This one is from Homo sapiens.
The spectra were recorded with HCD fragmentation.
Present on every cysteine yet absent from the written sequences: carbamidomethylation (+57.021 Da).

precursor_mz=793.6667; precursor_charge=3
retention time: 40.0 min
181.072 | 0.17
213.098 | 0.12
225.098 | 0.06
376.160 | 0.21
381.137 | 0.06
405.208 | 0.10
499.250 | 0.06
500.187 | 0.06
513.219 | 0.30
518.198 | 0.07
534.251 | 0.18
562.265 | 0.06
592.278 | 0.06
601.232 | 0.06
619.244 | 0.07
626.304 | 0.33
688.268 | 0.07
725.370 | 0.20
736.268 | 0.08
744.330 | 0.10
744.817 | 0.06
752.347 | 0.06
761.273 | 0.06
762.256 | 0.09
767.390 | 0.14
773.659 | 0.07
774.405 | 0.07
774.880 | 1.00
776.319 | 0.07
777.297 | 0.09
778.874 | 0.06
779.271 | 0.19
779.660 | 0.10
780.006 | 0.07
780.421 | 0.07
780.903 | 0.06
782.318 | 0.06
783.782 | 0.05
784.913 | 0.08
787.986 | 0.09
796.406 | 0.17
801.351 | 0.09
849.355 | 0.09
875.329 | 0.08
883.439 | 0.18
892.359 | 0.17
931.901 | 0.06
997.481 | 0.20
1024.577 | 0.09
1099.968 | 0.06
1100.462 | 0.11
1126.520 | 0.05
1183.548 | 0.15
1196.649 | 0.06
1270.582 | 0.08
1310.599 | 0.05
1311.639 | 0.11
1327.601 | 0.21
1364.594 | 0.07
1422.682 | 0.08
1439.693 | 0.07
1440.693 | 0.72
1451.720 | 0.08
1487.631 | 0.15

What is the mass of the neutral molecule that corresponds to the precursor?
Multiplying (m/z − 1.00728) by 3 gives a neutral mass of 2377.978 Da.

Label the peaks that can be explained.
y2 213.098
y3 376.160
y4 513.219
y5 626.304
y6 725.370
y7 796.406
y8 883.439
y9 997.481
y9++ 499.250
y10 1126.520
y11 1183.548
y11++ 592.278
y12 1270.582
y13 1327.601
y14 1487.631
y20++ 1099.968
b1 181.072
b4 518.198
b5 619.244
b6 779.271
b7 892.359
b4-H2O 500.187
b5-H2O 601.232
b6-H2O 761.273
b6-H2O++ 381.137
b14-NH3++ 783.782
parent-NH3+++ 787.986
y20++ 13C 1100.462

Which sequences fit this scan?
[Carbamyl]-HSSYTCICGSGENSAVLHYGH (99%)